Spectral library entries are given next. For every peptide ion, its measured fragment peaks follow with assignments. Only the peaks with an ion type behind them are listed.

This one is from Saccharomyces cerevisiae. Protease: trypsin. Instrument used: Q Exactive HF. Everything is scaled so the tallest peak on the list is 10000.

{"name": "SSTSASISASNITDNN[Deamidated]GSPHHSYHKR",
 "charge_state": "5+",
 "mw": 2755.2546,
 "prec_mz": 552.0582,
 "peakList": {"201.124": [1074, "int SI"], "202.082": [4200, "int SN"], "217.082": [2319, "int TD"], "228.098": [1712, "int SAS-18"], "235.119": [2178, "int PH"], "242.113": [1276, "int GSP"], "246.108": [1276, "int SAS"], "258.108": [1727, "b3-18"], "303.215": [1222, "y2"], "414.217": [1755, "y6^2"], "416.175": [1379, "b5-18"], "440.272": [1761, "y3"], "482.746": [2181, "y7^2"], "503.208": [1586, "b6-18"], "521.218": [1073, "b6"], "531.274": [5690, "y8^2"], "574.787": [1255, "y9^2"], "594.294": [3123, "y10-18^2"], "603.298": [10000, "y10^2"], "651.809": [1392, "y11-18^2"], "652.307": [1687, "y11-18^2 13C"], "660.812": [5675, "y11^2"], "679.314": [2515, "y18^3"], "690.369": [5519, "y5"], "703.326": [1269, "b8-18"], "708.829": [1337, "y12-18^2"], "709.324": [2622, "y12-17^2"], "717.833": [6192, "y12^2"], "766.342": [1626, "y13-18^2"], "766.836": [2953, "y13-17^2"], "775.347": [5479, "y13^2"], "816.861": [1777, "y14-18^2"], "825.870": [6513, "y14^2"], "827.425": [7235, "y6"], "964.493": [1587, "y7"], "1061.539": [2508, "y8"], "1205.591": [1035, "y10"]}}
P(correct): 98%